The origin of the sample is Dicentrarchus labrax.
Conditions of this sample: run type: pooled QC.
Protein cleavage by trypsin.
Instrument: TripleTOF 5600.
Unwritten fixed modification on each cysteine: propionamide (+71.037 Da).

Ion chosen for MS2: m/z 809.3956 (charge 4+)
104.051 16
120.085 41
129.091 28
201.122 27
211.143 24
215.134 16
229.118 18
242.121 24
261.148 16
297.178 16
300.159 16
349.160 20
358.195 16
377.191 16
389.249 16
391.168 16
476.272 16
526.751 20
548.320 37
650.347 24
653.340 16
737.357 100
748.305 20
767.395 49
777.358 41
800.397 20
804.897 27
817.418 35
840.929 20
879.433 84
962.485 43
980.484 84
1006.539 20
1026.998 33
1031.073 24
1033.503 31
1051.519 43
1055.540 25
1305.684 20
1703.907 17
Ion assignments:
ion	m/z
y7	737.357
y9	879.433
y10	980.484
y10-H2O	962.485
a2	201.122
p-H2O⁴⁺	804.897
y6	650.347
b2	229.118
imm M	104.051
y4	476.272
Peptide candidates: {"DIKEKLCYVALDFEQEMQTAASSSSLEK": "60%"}
Observed mass: 3233.553 Da